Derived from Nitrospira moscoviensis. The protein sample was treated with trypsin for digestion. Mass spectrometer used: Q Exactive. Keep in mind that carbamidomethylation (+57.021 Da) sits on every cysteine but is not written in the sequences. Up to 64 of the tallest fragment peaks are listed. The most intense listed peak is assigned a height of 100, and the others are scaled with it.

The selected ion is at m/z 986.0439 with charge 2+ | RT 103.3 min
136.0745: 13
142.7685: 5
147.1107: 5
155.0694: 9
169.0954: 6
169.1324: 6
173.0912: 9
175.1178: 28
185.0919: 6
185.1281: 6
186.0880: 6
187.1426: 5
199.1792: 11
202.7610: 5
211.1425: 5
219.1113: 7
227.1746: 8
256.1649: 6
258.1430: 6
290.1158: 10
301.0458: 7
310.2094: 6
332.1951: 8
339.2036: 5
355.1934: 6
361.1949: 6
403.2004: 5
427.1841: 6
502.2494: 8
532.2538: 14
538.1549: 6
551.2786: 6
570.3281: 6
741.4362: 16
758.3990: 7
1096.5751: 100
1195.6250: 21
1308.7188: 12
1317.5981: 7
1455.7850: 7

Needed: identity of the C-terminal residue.
R, that is, arginine.

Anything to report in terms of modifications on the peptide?
No modification to report.

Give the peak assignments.
175.1178: y1, 361.1949: y2, 741.4362: y6, 1096.5751: y9, 1195.6250: y10, 1308.7188: y11, 1455.7850: y12, 227.1746: b2, 199.1792: a2, 169.0954: internal AP, 211.1425: internal PL, 219.1113: internal AF, 290.1158: internal SMA, 310.2094: internal LVP, 332.1951: internal AFL, 403.2004: internal ISMA

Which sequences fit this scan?
LISMAFLVPEEAPLVWR
Probability correct: 90%

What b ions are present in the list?
b2.